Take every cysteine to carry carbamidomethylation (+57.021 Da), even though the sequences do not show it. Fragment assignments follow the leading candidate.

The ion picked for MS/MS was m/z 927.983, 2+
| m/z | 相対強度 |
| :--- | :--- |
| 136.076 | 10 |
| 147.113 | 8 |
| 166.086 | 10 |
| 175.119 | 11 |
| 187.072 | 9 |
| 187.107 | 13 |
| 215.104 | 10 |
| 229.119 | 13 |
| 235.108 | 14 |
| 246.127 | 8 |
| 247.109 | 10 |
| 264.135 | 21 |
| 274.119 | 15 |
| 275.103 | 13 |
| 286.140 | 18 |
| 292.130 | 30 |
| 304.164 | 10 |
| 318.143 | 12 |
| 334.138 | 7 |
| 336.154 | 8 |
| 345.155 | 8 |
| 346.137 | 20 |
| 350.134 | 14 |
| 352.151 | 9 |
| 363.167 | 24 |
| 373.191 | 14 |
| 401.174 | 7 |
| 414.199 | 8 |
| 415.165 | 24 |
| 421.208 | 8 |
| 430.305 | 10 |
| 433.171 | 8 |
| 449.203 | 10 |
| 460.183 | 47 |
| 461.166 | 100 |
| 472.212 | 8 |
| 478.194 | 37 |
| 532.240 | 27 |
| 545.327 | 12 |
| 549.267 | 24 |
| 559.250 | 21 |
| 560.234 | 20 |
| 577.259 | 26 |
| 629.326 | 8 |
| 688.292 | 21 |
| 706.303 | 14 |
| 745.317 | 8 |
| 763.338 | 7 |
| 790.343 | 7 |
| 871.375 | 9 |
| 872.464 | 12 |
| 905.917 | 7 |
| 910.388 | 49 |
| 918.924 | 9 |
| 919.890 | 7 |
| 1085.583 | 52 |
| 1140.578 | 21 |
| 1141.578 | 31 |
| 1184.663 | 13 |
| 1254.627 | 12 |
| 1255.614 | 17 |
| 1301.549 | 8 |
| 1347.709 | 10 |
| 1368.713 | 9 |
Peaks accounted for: 147.113 is y1 +K, 430.305 is y4 +LAV, 545.327 is y5 +N(deam), 1085.583 is y10, 1184.663 is y11 +V, 1347.709 is y12 +Y, 235.108 is b2 +YA, 336.154 is b3 +T, 318.143 is b3-H2O, 136.076 is Imm-Y
Proposed sequence: YATTAYVPSEQVN(deam)LAVK
Certainty: 0.90
Also possible: none close
Molecular formula: C84H131N19O28 | Theoretical neutral mass: 1853.9411 Da | Share of listed intensity explained: 14% | Cleavages seen: 8 of 16 | Species: Bos taurus | Neutral mass: 1853.951 Da

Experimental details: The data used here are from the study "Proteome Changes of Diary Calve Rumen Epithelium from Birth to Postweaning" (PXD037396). Sample source (organism): Bos taurus. Recorded for this sample: strain: Holstein; material: rumen epithelium. For digestion, trypsin was used. Tandem mass spectra were obtained on Q Exactive HF by means of HCD fragmentation.